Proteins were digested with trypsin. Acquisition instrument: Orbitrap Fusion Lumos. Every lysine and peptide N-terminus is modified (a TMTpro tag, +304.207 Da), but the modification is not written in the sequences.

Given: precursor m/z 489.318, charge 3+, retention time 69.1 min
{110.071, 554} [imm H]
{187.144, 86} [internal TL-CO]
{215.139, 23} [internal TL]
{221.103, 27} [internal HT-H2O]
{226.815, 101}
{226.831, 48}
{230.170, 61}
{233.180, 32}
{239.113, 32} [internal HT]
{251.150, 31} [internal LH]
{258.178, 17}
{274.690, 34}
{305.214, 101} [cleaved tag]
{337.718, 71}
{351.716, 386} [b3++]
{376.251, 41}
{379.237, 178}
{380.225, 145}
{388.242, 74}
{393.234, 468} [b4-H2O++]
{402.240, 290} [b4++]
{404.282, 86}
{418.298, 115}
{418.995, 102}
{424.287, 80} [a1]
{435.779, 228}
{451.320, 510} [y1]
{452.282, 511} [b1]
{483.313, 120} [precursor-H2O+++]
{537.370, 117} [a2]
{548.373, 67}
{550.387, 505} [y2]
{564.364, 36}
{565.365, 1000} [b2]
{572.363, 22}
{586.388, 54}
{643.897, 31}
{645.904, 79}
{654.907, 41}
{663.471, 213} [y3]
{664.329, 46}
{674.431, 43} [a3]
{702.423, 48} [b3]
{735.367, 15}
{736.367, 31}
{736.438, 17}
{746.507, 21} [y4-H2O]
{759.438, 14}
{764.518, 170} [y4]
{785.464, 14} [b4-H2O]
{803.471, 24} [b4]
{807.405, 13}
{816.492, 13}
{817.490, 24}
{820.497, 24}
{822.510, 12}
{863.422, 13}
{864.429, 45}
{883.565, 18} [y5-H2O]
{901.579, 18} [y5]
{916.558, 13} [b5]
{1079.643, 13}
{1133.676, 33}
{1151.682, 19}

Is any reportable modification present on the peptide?
No, none to report.

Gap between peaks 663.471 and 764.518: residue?
The gap amounts to 101.047; the matching residue is threonine (T) at residue mass 101.048.

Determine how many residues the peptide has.
7 residues.

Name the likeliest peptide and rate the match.
FLHTLVK (high)

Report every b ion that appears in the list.
b1, b2, b3, b4 and b5.

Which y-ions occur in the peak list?
y1, y2, y3, y4 and y5.

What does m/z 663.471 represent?
m/z 663.471 is due to y3, that is, the last 3 residues (LVK), charge 1+.